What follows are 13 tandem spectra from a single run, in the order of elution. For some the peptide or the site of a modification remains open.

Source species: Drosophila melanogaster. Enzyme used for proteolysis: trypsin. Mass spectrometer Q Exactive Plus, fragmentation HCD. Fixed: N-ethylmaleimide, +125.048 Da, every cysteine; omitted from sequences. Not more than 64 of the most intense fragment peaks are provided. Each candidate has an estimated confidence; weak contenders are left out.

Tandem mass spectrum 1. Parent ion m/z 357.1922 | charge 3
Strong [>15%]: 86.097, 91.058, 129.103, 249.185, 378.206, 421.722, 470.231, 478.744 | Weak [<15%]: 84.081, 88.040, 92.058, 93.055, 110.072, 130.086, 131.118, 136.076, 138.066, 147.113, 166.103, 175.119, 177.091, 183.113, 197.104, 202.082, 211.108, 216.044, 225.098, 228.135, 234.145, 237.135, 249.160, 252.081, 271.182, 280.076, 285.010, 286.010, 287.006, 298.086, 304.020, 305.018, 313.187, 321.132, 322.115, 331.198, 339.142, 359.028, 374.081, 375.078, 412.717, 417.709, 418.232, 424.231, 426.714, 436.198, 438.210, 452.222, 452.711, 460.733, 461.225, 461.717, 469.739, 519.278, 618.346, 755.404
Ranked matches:
1. LNSHVTSPSK, probability 0.99
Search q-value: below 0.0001
Species: Drosophila melanogaster
Order taken from the database: none
Peak identities:
immonium K-NH3 84.08
immonium L/I 86.10
immonium H 110.07
y1-H2O 129.10
y1-NH3 130.09
y1 147.11
y3^2+ 166.10
internal-SH-CO 197.10
internal-NS 202.08
b2-NH3 211.11
internal-SH 225.10
b2 228.14
y2 234.15
internal-HV 237.14
y3-H2O 313.19
internal-NSH-H2O 321.13
y3 331.20
internal-NSH 339.14
y7^2+ 378.21
y8-H2O^2+ 412.72
y4 418.23
y8^2+ 421.72
a4 424.23
internal-NSHV 438.21
b4 452.22
y9-H2O^2+ 469.74
y9-NH3^2+ 470.23
y9^2+ 478.74
y5 519.28
y6 618.35
y7 755.40

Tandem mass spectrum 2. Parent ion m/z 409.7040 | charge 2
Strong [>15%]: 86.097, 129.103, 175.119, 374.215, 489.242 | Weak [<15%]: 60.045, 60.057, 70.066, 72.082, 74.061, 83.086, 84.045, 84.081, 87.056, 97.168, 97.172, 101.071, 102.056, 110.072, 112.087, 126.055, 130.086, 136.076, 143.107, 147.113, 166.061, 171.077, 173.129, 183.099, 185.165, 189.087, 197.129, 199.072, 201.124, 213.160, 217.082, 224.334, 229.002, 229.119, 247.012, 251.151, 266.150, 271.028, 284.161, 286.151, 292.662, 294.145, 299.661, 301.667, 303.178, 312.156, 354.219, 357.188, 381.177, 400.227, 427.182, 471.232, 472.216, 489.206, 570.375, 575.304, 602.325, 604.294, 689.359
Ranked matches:
1. ESLDAQR, probability 0.99
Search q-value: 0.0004
Order taken from the database: none
Peak identities:
immonium S 60.05
immonium E-H2O 84.05
immonium L/I 86.10
immonium Q 101.07
a1 102.06
immonium R-NH3 112.09
internal-SL-CO 173.13
y1 175.12
a2 189.09
b2-H2O 199.07
internal-SL 201.12
b2 217.08
internal-LD 229.12
y2-NH3 286.15
y5-H2O^2+ 292.66
y5^2+ 301.67
y2 303.18
b3-H2O 312.16
y3-NH3 357.19
y3 374.22
b4-H2O 427.18
y4-H2O 471.23
y4-NH3 472.22
y4 489.24
y5 602.33
y6 689.36

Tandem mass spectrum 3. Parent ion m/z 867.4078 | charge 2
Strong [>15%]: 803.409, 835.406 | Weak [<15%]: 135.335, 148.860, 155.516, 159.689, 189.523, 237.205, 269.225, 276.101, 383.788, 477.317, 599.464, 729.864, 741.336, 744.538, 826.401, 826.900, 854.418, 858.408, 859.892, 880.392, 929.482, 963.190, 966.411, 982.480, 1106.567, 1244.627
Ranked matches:
1. M[Oxidation]QSQHLLQM[Oxidation]QSQSR, probability 0.90
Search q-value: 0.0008
Order taken from the database: M1-Q2, S3-H5, M9-R14
Peak identities:
b2 276.10
y12^2+ 729.86
b6 741.34
p-CH4SO^2+ 835.41
b7 854.42
p-H2O^2+ 858.41
y7 880.39
y8-CH4SO 929.48
b8 982.48
y9 1106.57

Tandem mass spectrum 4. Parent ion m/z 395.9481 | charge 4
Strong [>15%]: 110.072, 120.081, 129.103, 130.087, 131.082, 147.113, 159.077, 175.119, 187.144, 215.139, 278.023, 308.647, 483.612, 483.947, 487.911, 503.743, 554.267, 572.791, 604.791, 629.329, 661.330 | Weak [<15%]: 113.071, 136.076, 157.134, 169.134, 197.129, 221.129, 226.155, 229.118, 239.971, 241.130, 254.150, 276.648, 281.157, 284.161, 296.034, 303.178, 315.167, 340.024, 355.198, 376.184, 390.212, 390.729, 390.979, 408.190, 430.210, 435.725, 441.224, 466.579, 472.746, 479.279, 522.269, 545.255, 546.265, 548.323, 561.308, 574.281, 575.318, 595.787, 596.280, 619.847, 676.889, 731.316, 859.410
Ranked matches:
1. TGTITTFKDAHNM[Oxidation]K, probability 0.99
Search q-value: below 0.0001
Species: Drosophila melanogaster
Order taken from the database: T1-G2, N12-M13
Peak identities:
immonium H 110.07
immonium F 120.08
y1-H2O 129.10
y1-NH3 130.09
a2 131.08
y1 147.11
b2 159.08
y5-CH4SO^2+ 276.65
y5^2+ 308.65
internal-KDA 315.17
b4-H2O 355.20
y3 408.19
y7^2+ 430.21
y11^3+ 441.22
y8^2+ 503.74
y9-CH4SO^2+ 522.27
y4 545.26
y9^2+ 554.27
y10-CH4SO^2+ 572.79
y10-H2O^2+ 595.79
y10-NH3^2+ 596.28
y10^2+ 604.79
y11-CH4SO^2+ 629.33
y11^2+ 661.33
y6 731.32
y7 859.41

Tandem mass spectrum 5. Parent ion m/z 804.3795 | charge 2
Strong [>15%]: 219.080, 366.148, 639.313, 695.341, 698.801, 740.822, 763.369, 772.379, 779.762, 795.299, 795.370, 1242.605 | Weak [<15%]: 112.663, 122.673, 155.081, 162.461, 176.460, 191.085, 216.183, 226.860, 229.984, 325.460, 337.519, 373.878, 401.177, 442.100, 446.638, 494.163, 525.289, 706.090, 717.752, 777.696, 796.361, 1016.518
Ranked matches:
1. M[Oxidation]AFSEDEHQTLRK, probability 0.60
Peak identities:
b2-CH4SO 155.08
a2 191.09
b2 219.08
b3 366.15
y11^2+ 695.34
p-CH4SO^2+ 772.38
p-H2O^2+ 795.37
y10 1242.61

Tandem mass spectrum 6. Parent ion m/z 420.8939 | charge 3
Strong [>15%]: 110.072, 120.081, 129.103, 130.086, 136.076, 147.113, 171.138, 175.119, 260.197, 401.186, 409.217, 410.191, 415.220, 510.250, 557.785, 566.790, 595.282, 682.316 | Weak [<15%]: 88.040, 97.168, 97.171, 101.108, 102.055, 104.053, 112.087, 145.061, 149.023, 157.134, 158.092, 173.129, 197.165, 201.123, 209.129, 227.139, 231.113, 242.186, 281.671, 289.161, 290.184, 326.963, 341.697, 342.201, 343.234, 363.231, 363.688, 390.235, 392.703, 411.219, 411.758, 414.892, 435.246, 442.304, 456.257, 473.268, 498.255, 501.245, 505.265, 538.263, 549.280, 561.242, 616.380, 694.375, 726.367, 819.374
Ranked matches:
1. KLSIHSGESFR, probability 0.99
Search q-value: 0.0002
Species: Drosophila melanogaster
Order taken from the database: S3-I4, S9-F10
Peak identities:
a1 101.11
immonium E 102.06
immonium H 110.07
immonium R-NH3 112.09
immonium F 120.08
internal-SG 145.06
y1-NH3 158.09
internal-LS-CO 173.13
y1 175.12
internal-LS 201.12
b2 242.19
b5-NH3^2+ 281.67
b5^2+ 290.18
y7-H2O^2+ 401.19
y3 409.22
y7^2+ 410.19
p-H2O^3+ 414.89
p-NH3^3+ 415.22
b4 442.30
y9-H2O^2+ 501.25
y9^2+ 510.25
y4 538.26
y10-H2O^2+ 557.79
y10^2+ 566.79
y5 595.28
y6 682.32
y7 819.37

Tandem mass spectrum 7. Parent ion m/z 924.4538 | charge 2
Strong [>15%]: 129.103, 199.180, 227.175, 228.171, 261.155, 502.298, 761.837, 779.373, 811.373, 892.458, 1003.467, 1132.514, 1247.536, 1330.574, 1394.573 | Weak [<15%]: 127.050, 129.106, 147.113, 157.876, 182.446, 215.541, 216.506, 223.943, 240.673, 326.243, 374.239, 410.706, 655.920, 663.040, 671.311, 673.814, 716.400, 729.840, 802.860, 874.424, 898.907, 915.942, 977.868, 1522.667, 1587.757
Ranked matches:
1. IIVKM[Oxidation]DEEEQDQLNK, probability 0.99
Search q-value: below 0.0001
Order taken from the database: E9-D11
Peak identities:
y1-H2O 129.10
y1 147.11
a2 199.18
b2 227.18
internal-VK 228.17
y2 261.16
b3 326.24
y3 374.24
y4 502.30
b11^2+ 673.81
b6 716.40
y12-CH4SO^2+ 729.84
y12^2+ 761.84
y13-CH4SO^2+ 779.37
y13-NH3^2+ 802.86
y13^2+ 811.37
y7 874.42
p-CH4SO^2+ 892.46
p-NH3^2+ 915.94
y8 1003.47
y9 1132.51
y10 1247.54
y11-CH4SO 1330.57
y11 1394.57
y12 1522.67
b13 1587.76

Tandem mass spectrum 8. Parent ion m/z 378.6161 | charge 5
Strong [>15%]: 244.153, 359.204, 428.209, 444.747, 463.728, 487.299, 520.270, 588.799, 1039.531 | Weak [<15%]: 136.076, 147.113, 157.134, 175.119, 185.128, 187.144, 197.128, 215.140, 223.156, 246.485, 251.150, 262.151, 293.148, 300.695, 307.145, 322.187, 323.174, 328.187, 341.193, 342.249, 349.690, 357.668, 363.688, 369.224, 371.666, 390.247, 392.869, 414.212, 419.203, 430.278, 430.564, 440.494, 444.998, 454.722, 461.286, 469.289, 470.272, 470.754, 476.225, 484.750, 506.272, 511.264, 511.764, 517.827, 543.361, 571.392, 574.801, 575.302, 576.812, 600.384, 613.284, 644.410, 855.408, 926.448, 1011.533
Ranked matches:
1. IGRFDHEIAIHIPSRK, probability 0.99
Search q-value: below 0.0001
Species: Drosophila melanogaster
Order taken from the database: I1-H6, S14-R15
Peak identities:
y1 147.11
internal-IA-CO 157.13
internal-IA 185.13
internal-IH-CO 223.16
y4^2+ 244.15
y6^3+ 246.49
internal-IH 251.15
y5^2+ 300.70
internal-AIH 322.19
internal-PSR 341.19
b6^2+ 363.69
y6^2+ 369.22
y3 390.25
b7-H2O^2+ 419.20
b7^2+ 428.21
b11^3+ 430.56
y8^2+ 461.29
y4-H2O 469.29
y4-NH3 470.27
internal-GRFD 476.23
b8^2+ 484.75
y4 487.30
b9-H2O^2+ 511.26
b9-H2O^2+ iso1 511.76
y9^2+ 517.83
b9^2+ 520.27
b10^2+ 576.81
y5 600.38
b7 855.41
a9 1011.53
b9 1039.53

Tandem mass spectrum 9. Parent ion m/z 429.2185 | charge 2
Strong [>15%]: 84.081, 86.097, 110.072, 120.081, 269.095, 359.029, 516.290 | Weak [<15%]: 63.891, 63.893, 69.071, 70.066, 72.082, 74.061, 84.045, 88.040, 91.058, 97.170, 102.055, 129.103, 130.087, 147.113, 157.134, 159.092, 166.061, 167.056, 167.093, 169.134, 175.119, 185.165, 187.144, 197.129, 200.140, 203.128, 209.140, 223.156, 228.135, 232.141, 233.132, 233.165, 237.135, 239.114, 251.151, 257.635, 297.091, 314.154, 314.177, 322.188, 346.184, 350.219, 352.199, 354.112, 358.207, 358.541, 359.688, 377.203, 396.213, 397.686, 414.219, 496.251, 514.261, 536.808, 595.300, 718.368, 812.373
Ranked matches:
1. CLGLNGR, probability 0.90
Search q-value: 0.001
Species: Drosophila melanogaster
Order taken from the database: C1-L2, G3-L4
Peak identities:
immonium L/I 86.10
y1 175.12
y2 232.14
a2 314.15
y3 346.18
y5 516.29

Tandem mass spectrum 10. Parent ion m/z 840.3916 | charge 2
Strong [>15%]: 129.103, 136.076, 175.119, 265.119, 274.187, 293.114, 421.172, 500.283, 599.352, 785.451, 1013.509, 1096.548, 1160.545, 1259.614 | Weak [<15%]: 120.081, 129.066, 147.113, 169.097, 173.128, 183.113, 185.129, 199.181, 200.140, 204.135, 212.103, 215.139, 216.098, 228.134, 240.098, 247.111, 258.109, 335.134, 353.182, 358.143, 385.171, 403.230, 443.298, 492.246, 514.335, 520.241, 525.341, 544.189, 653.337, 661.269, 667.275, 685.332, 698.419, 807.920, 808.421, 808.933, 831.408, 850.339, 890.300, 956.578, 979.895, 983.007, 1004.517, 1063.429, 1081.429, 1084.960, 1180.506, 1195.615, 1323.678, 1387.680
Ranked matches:
1. YEQVM[Oxidation]CSVVPEVR, probability 0.99
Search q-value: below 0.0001
Species: Drosophila melanogaster
Order taken from the database: Y1-E2
Peak identities:
immonium Y 136.08
y1 175.12
internal-QV-CO 200.14
internal-QV 228.13
internal-EQ-H2O 240.10
internal-VM[Oxidation] 247.11
internal-EQ 258.11
a2 265.12
y2 274.19
b2 293.11
y3 403.23
b3 421.17
a4 492.25
y4 500.28
b4 520.24
y5 599.35
b5 667.28
y11-H2O^2+ 685.33
y6 698.42
y7 785.45
y8 1013.51
b8-H2O 1063.43
b8 1081.43
y9-CH4SO 1096.55
y9 1160.55
b9 1180.51
y10-CH4SO 1195.62
y10 1259.61
y11-CH4SO 1323.68
y11 1387.68

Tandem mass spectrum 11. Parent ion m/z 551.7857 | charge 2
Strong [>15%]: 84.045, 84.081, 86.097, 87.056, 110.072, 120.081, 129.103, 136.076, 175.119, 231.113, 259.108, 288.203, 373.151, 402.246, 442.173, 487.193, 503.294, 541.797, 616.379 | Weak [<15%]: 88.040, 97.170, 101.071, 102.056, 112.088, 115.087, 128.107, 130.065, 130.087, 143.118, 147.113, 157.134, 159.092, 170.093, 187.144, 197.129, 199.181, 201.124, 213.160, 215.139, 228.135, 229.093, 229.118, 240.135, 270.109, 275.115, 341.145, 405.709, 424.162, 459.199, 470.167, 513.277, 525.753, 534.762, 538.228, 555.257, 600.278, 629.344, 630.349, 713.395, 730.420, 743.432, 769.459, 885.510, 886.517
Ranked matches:
1. [Gln->pyro-Glu]-QFNNITNLR, probability 0.99
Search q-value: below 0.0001
Species: Drosophila melanogaster
Order taken from the database: Q1-F2
Peak identities:
a1 84.05
immonium L/I 86.10
immonium N 87.06
immonium Q 101.07
immonium R-NH3 112.09
immonium F 120.08
y1 175.12
internal-IT-CO 187.14
internal-IT-H2O 197.13
internal-IT 215.14
internal-NI 228.14
internal-NN 229.09
a2 231.11
b2 259.11
y2 288.20
b3 373.15
y3 402.25
a4 459.20
b4-NH3 470.17
b4 487.19
y4 503.29
b5 600.28
y5 616.38
y6-NH3 713.40
y6 730.42

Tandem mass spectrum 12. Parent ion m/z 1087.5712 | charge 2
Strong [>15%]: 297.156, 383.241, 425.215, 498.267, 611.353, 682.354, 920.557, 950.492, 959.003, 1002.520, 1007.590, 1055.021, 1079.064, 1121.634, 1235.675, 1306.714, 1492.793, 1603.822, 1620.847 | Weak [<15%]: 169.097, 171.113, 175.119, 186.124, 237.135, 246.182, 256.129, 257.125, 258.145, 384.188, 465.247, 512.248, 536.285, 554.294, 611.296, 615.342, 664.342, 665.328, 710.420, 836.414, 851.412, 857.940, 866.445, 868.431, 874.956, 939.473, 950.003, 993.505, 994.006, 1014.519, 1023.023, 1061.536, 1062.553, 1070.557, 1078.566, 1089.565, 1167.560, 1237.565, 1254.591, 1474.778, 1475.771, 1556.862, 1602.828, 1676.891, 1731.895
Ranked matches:
1. GLSPAQQWANNSPLVLDHVK, probability 0.99
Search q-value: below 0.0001
Species: Drosophila melanogaster
Order taken from the database: G1-L2, P4-A5, P13-L14
Peak identities:
internal-PA 169.10
b2 171.11
internal-HV 237.14
y2 246.18
internal-SPA 256.13
internal-QQ 257.13
b3 258.15
internal-PAQ 297.16
y3 383.24
internal-SPAQ 384.19
internal-PAQQ 425.22
internal-VLDH 465.25
y4 498.27
b6-H2O 536.29
b6 554.29
internal-PAQQW 611.30
y5 611.35
b7-H2O 664.34
b7-NH3 665.33
b7 682.35
y6 710.42
b8-NH3 851.41
y15-NH3^2+ 866.45
b8 868.43
y15^2+ 874.96
y8 920.56
b9 939.47
y17-H2O^2+ 950.00
y17-NH3^2+ 950.49
y17^2+ 959.00
y18-H2O^2+ 993.51
y18-NH3^2+ 994.01
y18^2+ 1002.52
y9 1007.59
b19^2+ 1014.52
p-H2O^2+ 1078.57
p-NH3^2+ 1079.06
y10 1121.63
b11 1167.56
y11 1235.68
b12-NH3 1237.57
b12 1254.59
y12 1306.71
y13-H2O 1474.78
y13-NH3 1475.77
y13 1492.79
y14-H2O 1602.83
y14-NH3 1603.82
y14 1620.85
b16 1676.89
y15-NH3 1731.90

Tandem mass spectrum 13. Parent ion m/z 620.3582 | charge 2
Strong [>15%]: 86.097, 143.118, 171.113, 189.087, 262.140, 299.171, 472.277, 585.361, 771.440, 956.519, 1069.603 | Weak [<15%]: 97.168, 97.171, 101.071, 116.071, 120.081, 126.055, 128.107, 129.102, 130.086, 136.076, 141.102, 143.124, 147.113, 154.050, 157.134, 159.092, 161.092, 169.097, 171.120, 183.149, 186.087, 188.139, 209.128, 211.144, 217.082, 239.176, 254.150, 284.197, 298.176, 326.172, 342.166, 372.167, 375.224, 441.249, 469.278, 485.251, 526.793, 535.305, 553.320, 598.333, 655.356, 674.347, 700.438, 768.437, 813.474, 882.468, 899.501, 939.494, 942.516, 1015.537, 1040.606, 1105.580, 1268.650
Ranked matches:
1. AVLGQWLPIDK, probability 0.99
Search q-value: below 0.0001
Order taken from the database: A1-V2
Peak identities:
immonium L/I 86.10
immonium Q 101.07
y1-H2O 129.10
y1-NH3 130.09
a2 143.12
y1 147.11
immonium W 159.09
b2 171.11
internal-LP-CO 183.15
internal-GQ 186.09
internal-LP 211.14
y2 262.14
b3 284.20
internal-LGQ 299.17
internal-PID 326.17
internal-GQW 372.17
y3 375.22
y7-H2O^2+ 441.25
b5 469.28
y4 472.28
internal-LGQW 485.25
y9-NH3^2+ 526.79
y9^2+ 535.31
y5 585.36
b6 655.36
b7 768.44
y6 771.44
y7-NH3 882.47
y7 899.50
y8-NH3 939.49
y8 956.52
y9 1069.60
Another precursor seems to contribute: SESSLSYYEFLQHIR (3+), giving b2 217.08, y4 553.32, y6 813.47, y7 942.52, y8 1105.58, y9 1268.65